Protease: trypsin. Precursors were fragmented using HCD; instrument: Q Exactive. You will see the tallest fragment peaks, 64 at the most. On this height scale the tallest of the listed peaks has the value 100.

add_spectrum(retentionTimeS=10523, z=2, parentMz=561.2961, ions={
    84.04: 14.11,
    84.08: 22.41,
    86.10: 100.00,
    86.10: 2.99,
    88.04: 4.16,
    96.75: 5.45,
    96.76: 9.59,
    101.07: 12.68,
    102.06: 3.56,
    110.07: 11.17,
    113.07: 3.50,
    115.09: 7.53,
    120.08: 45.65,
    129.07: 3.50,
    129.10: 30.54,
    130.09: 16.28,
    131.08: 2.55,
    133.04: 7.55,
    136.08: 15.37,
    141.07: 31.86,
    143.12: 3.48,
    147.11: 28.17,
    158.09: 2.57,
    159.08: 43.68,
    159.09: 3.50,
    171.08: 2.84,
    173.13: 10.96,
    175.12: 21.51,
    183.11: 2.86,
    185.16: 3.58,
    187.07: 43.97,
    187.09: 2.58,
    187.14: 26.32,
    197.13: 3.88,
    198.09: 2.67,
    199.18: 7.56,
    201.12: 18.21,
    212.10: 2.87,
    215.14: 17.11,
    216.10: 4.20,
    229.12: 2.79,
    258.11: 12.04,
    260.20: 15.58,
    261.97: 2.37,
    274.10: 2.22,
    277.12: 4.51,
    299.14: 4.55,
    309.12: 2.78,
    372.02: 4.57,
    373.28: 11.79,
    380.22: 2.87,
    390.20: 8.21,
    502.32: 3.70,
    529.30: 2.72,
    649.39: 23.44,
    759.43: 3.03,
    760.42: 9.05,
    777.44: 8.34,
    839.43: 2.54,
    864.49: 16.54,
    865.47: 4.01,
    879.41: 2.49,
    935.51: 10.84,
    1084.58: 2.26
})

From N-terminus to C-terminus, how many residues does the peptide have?
The peptide is 10 residues long.

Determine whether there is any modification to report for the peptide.
No modification to report.

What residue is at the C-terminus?
Lysine, symbol K.

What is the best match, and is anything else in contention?
- ADASQFELLK [secure]

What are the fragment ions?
{"84.04": "E-H2O immonium", "84.08": "K-NH3 immonium", "86.10": "L/I immonium", "88.04": "D immonium", "101.07": "Q immonium", "102.06": "E immonium", "120.08": "F immonium", "129.10": "y1-H2O", "130.09": "y1-NH3", "147.11": "y1", "159.08": "a2", "187.07": "b2", "198.09": "SQ-H2O internal", "216.10": "SQ internal", "258.11": "b3", "260.20": "y2", "274.10": "DAS internal", "277.12": "FE internal", "373.28": "y3", "380.22": "y6-H2O++", "390.20": "FEL internal", "502.32": "y4", "649.39": "y5", "760.42": "y6-NH3", "777.44": "y6", "864.49": "y7", "935.51": "y8"}

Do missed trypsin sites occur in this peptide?
None.

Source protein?
Ribosomal protein S6 kinase (TRIADDRAFT_60987, B3S9Q2, Trichoplax adhaerens), residues 52 to 61.